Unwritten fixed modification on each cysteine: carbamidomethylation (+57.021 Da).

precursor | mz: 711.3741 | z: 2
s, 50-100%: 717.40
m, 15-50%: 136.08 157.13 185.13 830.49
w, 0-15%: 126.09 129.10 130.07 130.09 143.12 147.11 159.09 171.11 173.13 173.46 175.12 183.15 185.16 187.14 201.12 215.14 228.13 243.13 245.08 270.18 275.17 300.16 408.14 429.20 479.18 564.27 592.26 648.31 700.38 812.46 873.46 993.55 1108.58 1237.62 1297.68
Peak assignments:
136.08 → imm(Y)
157.13 → a2
175.12 → y1
185.13 → b2
215.14 → internal-IE-CO
228.13 → internal-NL
243.13 → internal-IE
245.08 → internal-ED
408.14 → internal-EDY
429.20 → b4
564.27 → a5
592.26 → b5
700.38 → y6-NH3
717.40 → y6
830.49 → y7
993.55 → y8
1108.58 → y9
1237.62 → y10
Best match: AIEDYIPFANLR
Confidence: confident, 99%
Close rivals: none
PTMs: none; Formula: C66H100N16O19; Precursor mass error: -1.0 ppm; Share of listed intensity explained: 65%; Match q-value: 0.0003; Measured neutral mass: 1420.734 Da; Residues whose order the peaks leave open: A1-I2, P7-L11

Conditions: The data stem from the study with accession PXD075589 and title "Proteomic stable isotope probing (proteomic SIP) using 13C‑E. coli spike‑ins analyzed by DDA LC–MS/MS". Conditions of this sample: organism: mouse gut microbiome with Escherichia coli spike-in; material: feces peptides spiked with E. coli peptides; treatment: 13C-labeled E. coli peptide spike-in; dose: 2 atom% 13C. Digestion protease: trypsin. How were the spectra acquired? On Orbitrap Fusion, using HCD.